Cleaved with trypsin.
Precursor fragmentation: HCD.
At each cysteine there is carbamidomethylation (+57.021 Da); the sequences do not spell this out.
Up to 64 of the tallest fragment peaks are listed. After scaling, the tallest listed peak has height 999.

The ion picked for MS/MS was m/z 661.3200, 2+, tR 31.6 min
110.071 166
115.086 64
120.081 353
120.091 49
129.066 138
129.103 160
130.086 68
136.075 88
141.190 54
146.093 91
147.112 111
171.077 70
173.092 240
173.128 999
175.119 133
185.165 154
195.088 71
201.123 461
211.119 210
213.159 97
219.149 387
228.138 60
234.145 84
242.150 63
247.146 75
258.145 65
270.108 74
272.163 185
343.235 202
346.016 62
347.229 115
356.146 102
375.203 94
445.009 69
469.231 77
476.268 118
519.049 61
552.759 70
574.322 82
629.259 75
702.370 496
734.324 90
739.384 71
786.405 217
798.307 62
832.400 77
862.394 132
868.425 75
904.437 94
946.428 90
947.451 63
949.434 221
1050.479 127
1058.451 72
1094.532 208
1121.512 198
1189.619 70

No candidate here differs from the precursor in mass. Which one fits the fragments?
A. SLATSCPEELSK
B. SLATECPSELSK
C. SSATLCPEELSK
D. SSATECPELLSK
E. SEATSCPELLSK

Pick A, SLATSCPEELSK. b and y ions matched to peaks: 11 for A, 9 for B, 6 for C, 3 for D and 3 for E.

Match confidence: 99%
Matched peaks: y1-18 (129.103) | y1-17 (130.086) | y1 (147.112) | int. AT (173.092) | a2 (173.128) | b2 (201.123) | y2 (234.145) | b3 (272.163) | y3 (347.229) | int. PEE (356.146) | int. PEEL (469.231) | y4 (476.268) | y6 (702.370) | y7 (862.394) | y8 (949.434) | y9 (1050.479) | y10 (1121.512)